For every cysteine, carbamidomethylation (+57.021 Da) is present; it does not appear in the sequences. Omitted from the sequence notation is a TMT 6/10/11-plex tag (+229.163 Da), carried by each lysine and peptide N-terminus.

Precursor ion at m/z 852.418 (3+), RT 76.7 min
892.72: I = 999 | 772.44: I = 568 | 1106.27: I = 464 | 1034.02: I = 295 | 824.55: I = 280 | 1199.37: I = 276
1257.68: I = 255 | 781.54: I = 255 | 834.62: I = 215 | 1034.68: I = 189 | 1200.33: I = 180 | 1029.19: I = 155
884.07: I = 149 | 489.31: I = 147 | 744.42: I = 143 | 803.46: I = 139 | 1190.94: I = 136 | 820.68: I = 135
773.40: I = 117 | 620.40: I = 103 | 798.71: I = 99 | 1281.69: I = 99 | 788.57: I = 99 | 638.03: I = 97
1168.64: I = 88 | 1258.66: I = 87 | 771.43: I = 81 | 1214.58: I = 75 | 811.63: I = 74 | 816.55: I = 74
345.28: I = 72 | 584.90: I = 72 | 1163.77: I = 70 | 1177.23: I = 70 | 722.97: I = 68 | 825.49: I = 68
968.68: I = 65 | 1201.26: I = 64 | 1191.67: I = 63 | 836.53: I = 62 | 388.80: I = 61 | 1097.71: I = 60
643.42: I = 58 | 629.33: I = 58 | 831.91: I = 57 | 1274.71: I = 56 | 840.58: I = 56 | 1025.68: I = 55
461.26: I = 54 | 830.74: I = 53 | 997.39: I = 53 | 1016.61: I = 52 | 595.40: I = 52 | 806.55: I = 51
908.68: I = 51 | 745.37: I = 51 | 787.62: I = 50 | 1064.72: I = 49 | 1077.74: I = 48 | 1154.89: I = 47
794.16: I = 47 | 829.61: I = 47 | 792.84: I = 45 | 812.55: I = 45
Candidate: DGSPGEPGANGLP(ox)GAAGERGPSGFR (low, 50%) / anything else (low, 50%)
Measured neutral mass: 2554.232 Da
Annotated peaks: 620.40 y6, 388.80 y7 2+ +R, 1274.71 y13, 638.03 y13 2+, 722.97 y15 2+ +GL, 892.72 y19 2+, 1034.02 y22 2+ +PGE, 1077.74 y23 2+ +S, 1106.27 y24 2+ +G, 345.28 b1 +D, 489.31 b3 +GS, 643.42 b5 +PG, 772.44 b6 +E, 1168.64 b11, 1281.69 b12 +L, 968.68 b19 2+, 1190.94 b24 2+, 1016.61 y10-NH3, 1257.68 y13-NH3, 788.57 b16-H2O 2+, 461.26 a3, 744.42 a6, 773.40 b6 isotope, 1258.66 y13-NH3 isotope

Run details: The specimen is from Mus musculus. Enzyme: trypsin. The mass spectrometer used was Orbitrap Fusion Lumos, with CID as the fragmentation method. Fragment masses are of low resolution, good to about 0.5 m/z.